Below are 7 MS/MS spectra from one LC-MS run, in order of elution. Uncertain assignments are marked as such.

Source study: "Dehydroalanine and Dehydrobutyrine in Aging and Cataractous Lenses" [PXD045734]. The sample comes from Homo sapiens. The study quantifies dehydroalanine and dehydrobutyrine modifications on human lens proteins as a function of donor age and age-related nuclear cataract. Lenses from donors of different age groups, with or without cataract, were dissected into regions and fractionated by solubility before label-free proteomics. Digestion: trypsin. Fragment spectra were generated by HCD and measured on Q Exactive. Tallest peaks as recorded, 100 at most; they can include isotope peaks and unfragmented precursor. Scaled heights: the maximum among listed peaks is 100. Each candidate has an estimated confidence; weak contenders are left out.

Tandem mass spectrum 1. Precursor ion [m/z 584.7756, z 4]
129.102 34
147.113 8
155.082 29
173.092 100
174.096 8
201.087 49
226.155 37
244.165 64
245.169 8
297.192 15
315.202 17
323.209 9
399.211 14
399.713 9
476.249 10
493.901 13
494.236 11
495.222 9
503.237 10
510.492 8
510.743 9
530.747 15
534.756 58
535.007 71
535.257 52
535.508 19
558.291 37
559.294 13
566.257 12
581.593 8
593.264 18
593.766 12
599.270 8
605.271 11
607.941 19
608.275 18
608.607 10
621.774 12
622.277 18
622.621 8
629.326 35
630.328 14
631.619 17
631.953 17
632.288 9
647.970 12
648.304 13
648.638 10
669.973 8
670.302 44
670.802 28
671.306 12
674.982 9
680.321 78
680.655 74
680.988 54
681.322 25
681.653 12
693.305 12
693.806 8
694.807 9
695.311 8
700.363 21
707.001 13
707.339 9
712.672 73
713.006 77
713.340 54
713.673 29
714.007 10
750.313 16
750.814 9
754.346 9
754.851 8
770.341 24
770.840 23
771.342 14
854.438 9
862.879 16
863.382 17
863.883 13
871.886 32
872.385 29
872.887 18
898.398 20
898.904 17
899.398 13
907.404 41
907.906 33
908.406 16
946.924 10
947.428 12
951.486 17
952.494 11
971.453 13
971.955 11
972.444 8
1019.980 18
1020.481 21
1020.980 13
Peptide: AEPPKAPEQEQAAPGPAAGGEAPK plus a calcium ion in place of two protons (+37.947 Da), site not determined 90%
Marked peaks: a2 173.092, y21³⁺ 680.321, y22³⁺+i 713.006, y21³⁺+i 680.655, y22³⁺ 712.672, y22⁴⁺+i 535.007, y2 244.165, y22⁴⁺ 534.756, y21³⁺+2i 680.988, y22³⁺+2i 713.340, y22⁴⁺+2i 535.257, b2 201.087, y19²⁺ 907.404, y2-H2O 226.155, y6 558.291, y7 629.326, y1-H2O 129.102, y19²⁺+i 907.906, y18²⁺ 871.886, internal PG 155.082, y22³⁺+3i 713.673, y18²⁺+i 872.385, y21³⁺+3i 681.322, b15²⁺ 770.341, b15²⁺+i 770.840, y21²⁺+i 1020.481, y8 700.363, y19-H2O²⁺ 898.398, y22⁴⁺+3i 535.508, y21²⁺ 1019.980, y18²⁺+2i 872.887, y18-H2O²⁺+i 863.382, y3 315.202, y11 951.486, y19-H2O²⁺+i 898.904, y19²⁺+2i 908.406, y18-H2O²⁺ 862.879, y3-H2O 297.192, y9²⁺ 399.211, b15²⁺+2i 771.342, y7+i 630.328, y21²⁺+2i 1020.980, y20³⁺+i 648.304, y20²⁺ 971.453, y6+i 559.294, y19-H2O²⁺+2i 899.398, y18-H2O²⁺+2i 863.883, b13²⁺ 693.305, y20³⁺ 647.970, b20²⁺+i 947.428, y11+i 952.494, y20²⁺+i 971.955, b20²⁺ 946.924, y11²⁺ 476.249, y20³⁺+2i 648.638, internal PPK 323.209, y9²⁺+i 399.713, y15²⁺ 694.807, y10 854.438, y21⁴⁺+i 510.743, y1 147.113, b13²⁺+i 693.806, y15²⁺+i 695.311, y2+i 245.169, y21⁴⁺ 510.492, a2+i 174.096

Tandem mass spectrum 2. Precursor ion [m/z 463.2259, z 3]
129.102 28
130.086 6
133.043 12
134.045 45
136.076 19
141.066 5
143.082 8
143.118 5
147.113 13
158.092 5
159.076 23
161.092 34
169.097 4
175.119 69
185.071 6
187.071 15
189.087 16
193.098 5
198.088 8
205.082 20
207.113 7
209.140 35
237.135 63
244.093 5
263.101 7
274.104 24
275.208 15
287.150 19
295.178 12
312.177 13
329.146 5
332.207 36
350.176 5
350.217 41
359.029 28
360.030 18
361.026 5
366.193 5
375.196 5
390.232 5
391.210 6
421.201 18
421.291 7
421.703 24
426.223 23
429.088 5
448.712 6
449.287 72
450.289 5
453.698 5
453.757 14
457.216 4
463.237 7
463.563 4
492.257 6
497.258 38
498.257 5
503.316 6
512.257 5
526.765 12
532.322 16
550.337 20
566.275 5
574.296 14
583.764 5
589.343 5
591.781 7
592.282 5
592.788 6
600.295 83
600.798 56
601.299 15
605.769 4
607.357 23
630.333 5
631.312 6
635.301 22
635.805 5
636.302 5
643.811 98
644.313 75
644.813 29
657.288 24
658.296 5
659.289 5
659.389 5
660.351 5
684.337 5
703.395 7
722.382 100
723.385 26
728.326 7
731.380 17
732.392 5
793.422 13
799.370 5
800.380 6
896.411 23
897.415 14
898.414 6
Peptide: TSFRPAAC(+57.02)ANHR 99%
Molecular formula: C57H90N22O17S
Marked peaks: y11²⁺ 643.811, y10²⁺ 600.295, y11²⁺+i 644.313, y1 175.119, y10²⁺+i 600.798, y4 497.258, a2 161.092, y11²⁺+2i 644.813, y5 657.288, y8 896.411, y3 426.223, y11-NH3²⁺ 635.301, b7 731.380, b2 189.087, y10²⁺+2i 601.299, y8+i 897.415, y2 312.177, imm C(cam) 133.043, y9²⁺ 526.765, y6 728.326, y10-NH3²⁺ 591.781, y8²⁺ 448.712, b4 492.257, y10-NH3²⁺+2i 592.788, y8+2i 898.414, internal SFR 391.210, y5+i 658.296, y5²⁺ 329.146, y10-NH3²⁺+i 592.282, y7 799.370, y1-NH3 158.092, y11-NH3²⁺+i 635.805, y11-NH3²⁺+2i 636.302, y4+i 498.257, b6 660.351, b7²⁺ 366.193, prec-H2O³⁺ 457.216

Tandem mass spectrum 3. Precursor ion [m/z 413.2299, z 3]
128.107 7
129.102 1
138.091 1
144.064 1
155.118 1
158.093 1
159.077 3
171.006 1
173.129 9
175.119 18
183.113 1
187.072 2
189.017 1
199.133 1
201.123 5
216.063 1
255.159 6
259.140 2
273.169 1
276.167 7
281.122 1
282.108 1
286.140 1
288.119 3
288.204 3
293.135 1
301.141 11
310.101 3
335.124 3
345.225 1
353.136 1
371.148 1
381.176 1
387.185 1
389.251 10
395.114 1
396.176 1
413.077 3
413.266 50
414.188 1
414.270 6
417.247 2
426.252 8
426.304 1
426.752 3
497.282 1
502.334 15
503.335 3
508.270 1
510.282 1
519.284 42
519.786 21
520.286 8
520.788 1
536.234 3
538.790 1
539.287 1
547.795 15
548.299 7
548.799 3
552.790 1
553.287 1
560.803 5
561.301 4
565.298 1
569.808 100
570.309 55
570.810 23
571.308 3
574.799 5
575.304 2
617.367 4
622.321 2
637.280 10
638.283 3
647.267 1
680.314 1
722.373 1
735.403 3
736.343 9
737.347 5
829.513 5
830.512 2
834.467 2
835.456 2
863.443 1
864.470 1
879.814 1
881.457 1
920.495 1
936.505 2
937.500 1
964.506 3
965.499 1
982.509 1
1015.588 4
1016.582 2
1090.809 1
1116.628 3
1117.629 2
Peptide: VTGEVLDILTR + a sodium ion in place of a proton (+21.982 Da) (site open) 90%
Marked peaks: y10²⁺ 569.808, y10²⁺+i 570.309, y9²⁺ 519.284, y10²⁺+2i 570.810, y9²⁺+i 519.786, y1 175.119, y4 502.334, y3 389.251, a2 173.129, b7 736.343, y9²⁺+2i 520.286, y2 276.167, y10-H2O²⁺ 560.803, y7 829.513, b7+i 737.347, b2 201.123, y10-H2O²⁺+i 561.301, y5 617.367, y10²⁺+3i 571.308, y4+i 503.335, internal TG 159.077, internal TGE(+21.98) 310.101, y2-NH3 259.140, y7+i 830.512, y1-NH3 158.093, y9-H2O²⁺ 510.282, b2-H2O 183.113, y9²⁺+3i 520.788

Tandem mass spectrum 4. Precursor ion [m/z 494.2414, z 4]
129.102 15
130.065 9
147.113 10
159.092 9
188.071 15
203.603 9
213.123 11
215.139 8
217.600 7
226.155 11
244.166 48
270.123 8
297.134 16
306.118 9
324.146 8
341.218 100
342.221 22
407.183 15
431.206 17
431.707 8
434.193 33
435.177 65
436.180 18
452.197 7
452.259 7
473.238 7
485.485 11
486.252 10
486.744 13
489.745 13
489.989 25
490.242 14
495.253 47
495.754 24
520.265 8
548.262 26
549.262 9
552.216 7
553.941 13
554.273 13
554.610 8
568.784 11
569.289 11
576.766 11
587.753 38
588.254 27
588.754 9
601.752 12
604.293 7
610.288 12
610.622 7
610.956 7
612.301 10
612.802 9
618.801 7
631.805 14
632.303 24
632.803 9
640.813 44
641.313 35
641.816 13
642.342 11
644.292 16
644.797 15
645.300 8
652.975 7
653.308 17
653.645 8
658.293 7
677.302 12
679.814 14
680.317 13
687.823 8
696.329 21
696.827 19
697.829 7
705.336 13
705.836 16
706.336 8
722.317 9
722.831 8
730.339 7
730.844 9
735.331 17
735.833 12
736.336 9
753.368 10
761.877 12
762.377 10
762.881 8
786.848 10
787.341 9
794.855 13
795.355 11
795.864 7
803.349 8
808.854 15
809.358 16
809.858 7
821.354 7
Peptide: QWHLEGSFPVLATEPPK with a calcium ion in place of two protons (+37.947 Da); the site is not settled 90%
Marked peaks: y3 341.218, b3-NH3 435.177, y2 244.166, y12²⁺ 640.813, y12²⁺+i 641.313, b3-H2O 434.193, b4-NH3 548.262, prec-NH3⁴⁺ 489.989, y12-NH3²⁺ 632.303, y3+i 342.221, y13-H2O²⁺ 696.329, y13-H2O²⁺+i 696.827, b3-NH3+i 436.180, b14-NH3²⁺+i 809.358, b2-H2O 297.134, y13²⁺+i 705.836, y1-H2O 129.102, b14-NH3²⁺ 808.854, prec-NH3⁴⁺+i 490.242, y12-H2O²⁺ 631.805, y9-NH3²⁺ 486.744, prec-H2O⁴⁺ 489.745, y13²⁺ 705.336, y15³⁺ 553.941, y12²⁺+2i 641.816, y15³⁺+i 554.273, b5-NH3 677.302, y14²⁺ 761.877, y10²⁺+i 569.289, y10²⁺ 568.784, y2-H2O 226.155, y1 147.113, y14-NH3²⁺ 753.368, y11²⁺ 612.301, y9-H2O²⁺ 486.252, y14²⁺+i 762.377, y11²⁺+i 612.802, y12-NH3²⁺+i 632.803, imm W 159.092, b4-NH3+i 549.262, internal WH 324.146, y14²⁺+2i 762.881, y15³⁺+2i 554.610, y13²⁺+2i 706.336, b3-H2O²⁺ 217.600, b3 452.197, b14-NH3²⁺+2i 809.858, b7-NH3 821.354

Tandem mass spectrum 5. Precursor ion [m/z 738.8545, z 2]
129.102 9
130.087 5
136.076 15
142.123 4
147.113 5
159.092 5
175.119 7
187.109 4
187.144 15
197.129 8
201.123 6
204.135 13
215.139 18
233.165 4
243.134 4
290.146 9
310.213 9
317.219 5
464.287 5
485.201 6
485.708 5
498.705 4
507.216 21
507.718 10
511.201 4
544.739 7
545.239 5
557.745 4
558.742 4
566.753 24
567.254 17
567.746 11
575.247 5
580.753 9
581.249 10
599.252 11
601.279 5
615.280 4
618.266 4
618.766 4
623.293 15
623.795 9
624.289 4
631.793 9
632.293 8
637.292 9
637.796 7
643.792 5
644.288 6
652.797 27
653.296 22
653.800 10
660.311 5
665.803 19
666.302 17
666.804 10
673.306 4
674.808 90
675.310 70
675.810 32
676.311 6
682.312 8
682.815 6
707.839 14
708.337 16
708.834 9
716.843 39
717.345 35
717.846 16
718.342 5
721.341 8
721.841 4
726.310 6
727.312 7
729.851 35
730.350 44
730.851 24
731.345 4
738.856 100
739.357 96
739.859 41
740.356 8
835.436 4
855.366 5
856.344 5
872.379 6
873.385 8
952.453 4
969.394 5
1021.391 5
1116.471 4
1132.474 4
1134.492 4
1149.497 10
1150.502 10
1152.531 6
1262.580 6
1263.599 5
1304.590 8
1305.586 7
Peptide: LTIFEQENFLGK + a calcium ion in place of two protons (+37.947 Da) (site open) 90%
Marked peaks: prec²⁺ 738.856, prec²⁺+i 739.357, prec-NH3²⁺ 730.350, prec²⁺+2i 739.859, prec-H2O²⁺ 729.851, prec-NH3²⁺+i 730.851, b2 215.139, a2 187.144, y2 204.135, y9+i 1150.502, y9 1149.497, y10²⁺ 631.793, y1-H2O 129.102, b3-H2O 310.213, prec²⁺+3i 740.356, y7 873.385, y10²⁺+i 632.293, b2-H2O 197.129, y11²⁺ 682.312, y6-H2O 727.312, y11²⁺+i 682.815, y10 1262.580, y7-NH3 856.344, y1 147.113, y3 317.219, y7-H2O 855.366, y9²⁺ 575.247, y4 464.287, y1-NH3 130.087, y9-NH3 1132.474, y2-NH3 187.109, y11-H2O²⁺ 673.306

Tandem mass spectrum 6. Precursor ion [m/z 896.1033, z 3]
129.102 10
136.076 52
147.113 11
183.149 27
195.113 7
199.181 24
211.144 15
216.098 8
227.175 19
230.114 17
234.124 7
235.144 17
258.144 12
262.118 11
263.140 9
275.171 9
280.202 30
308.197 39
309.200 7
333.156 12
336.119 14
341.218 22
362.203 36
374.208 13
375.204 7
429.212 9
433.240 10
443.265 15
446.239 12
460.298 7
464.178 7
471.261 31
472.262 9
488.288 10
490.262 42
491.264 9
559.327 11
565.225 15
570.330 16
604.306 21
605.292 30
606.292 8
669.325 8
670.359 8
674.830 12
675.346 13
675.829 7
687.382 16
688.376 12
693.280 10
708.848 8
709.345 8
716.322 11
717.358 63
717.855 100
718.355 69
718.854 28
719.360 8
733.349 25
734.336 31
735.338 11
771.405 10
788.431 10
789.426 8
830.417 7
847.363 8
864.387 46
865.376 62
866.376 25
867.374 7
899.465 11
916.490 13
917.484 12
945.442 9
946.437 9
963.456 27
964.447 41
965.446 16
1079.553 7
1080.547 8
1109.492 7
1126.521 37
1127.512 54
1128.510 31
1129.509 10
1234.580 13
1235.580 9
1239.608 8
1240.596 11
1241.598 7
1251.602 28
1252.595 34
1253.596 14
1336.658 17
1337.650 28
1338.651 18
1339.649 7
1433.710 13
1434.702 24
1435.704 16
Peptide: LLNFAQTQYGDPPIYVMENGASQK at M+2 98%
Molecular formula: C120H182N30O38S
Marked peaks: y13²⁺+i 717.855, y13²⁺+2i 718.355, y13²⁺ 717.358, imm Y 136.076, y8 864.387, y5 490.262, internal PPI 308.197, y10 1126.521, y3 362.203, b11+i 1252.595, b4-NH3 471.261, y12+i 1337.650, b11 1251.602, y13²⁺+3i 718.854, internal PI-CO 183.149, y9 963.456, y7 733.349, y13+i 1434.702, a2 199.181, b3 341.218, y6 604.306, b2 227.175, y12+2i 1338.651, y12 1336.658, internal YV-CO 235.144, internal QT 230.114, b6 687.382, y13+2i 1435.704, internal PPIYV 570.330, internal PI 211.144, internal YGD 336.119, b11+2i 1253.596, internal PIY 374.208, y13 1433.710, b11-NH3 1234.580, b8 916.490, internal LNFA 446.239, y2-NH3 258.144, internal NFA 333.156, y1 147.113, b5 559.327, b8-NH3 899.465, y7-NH3 716.322, internal NF 262.118, b7 788.431, b4 488.288, y1-H2O 129.102, b7-NH3 771.405, y4 433.240, y2 275.171, b11-NH3+i 1235.580, y9-H2O 945.442, y5+i 491.264, b4-NH3+i 472.262, internal AQTQ 429.212, internal YV 263.140, y13-NH3²⁺+i 709.345, b6-NH3 670.359, y13-NH3²⁺ 708.848, b9+i 1080.547, y8-NH3 847.363, internal SQ 216.098, y11 1239.608, internal PP 195.113, internal LNF 375.204, internal QYGD 464.178, internal NF-CO 234.124, internal PPI+i 309.200, b9 1079.553, y12+3i 1339.649, y10-NH3 1109.492

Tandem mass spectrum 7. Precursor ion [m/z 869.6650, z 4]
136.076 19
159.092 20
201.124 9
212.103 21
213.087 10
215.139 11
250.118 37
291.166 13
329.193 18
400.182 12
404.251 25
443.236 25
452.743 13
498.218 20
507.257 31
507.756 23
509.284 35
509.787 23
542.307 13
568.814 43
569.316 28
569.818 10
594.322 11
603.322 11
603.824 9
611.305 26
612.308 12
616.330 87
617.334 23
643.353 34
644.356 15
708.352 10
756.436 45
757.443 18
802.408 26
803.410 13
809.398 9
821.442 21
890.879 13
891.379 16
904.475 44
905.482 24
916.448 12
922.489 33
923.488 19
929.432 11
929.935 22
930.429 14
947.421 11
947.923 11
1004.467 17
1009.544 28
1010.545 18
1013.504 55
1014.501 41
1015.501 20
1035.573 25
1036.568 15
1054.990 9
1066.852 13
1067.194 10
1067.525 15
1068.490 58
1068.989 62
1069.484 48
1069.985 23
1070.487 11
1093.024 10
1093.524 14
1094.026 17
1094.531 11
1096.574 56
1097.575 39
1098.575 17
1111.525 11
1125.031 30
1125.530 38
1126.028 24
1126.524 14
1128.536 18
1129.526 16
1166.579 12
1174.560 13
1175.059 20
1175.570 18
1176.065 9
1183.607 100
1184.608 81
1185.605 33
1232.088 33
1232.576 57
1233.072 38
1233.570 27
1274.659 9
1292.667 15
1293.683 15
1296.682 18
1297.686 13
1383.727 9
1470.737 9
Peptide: NYPSRQGPSYQN(+0.98)DRDLIELVDPNWPDLGSK at M+1 50%; else NYPSRQGPSYQ(+0.98)NDRDLIELVDPNWPDLGSK at M+1 20%; else NYPSRQ(+0.98)GPSYQNDRDLIELVDPNWPDLGSK at M+1 10%; else N(+0.98)YPSRQGPSYQNDRDLIELVDPNWPDLGSK at M+1 10%
Marked peaks (first sequence): y6 616.330, y9 1013.504, y9+i 1014.501, a2 250.118, y9²⁺ 507.257, y7 802.408, y4 404.251, y6+i 617.334, y9²⁺+i 507.756, imm W 159.092, y9+2i 1015.501, imm Y 136.076, y10 1128.536, y7+i 803.410, y3 291.166, y8 916.448